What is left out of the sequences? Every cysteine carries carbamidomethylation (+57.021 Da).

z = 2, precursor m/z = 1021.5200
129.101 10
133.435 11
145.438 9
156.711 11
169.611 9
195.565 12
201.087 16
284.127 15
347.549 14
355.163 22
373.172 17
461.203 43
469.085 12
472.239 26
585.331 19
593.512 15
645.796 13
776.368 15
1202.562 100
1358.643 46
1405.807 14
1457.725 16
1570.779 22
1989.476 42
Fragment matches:
1202.562  y10
1358.643  y12 +GV
1457.725  y13 +V
1570.779  y14 +L
201.087  b2 +AE
373.172  b4 +TA
472.239  b5 +V
585.331  b6 +L
129.101  y1-H2O
284.127  b3-H2O
355.163  b4-H2O
Proposed peptide: AETAVLVGVP(+15.99)YEASTEYVK
Conf.: long shot, 35%
Observed mass: 2041.025 Da

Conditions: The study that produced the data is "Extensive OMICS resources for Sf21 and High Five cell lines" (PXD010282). The study covers Spodoptera frugiperda and Trichoplusia ni. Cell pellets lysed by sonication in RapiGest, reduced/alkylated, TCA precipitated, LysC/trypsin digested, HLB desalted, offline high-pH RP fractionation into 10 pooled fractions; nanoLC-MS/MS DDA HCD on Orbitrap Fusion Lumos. Conditions of this sample: strain: High Five; material: cells; extract: tryptic peptides, high pH reversed-phase prefractionated; method: MaxQuant Andromeda peak list, HCD FTMS. Peptides were produced with trypsin as the protease. Fragment m/z values are singly charged equivalents where a charge could be assigned, and as recorded otherwise.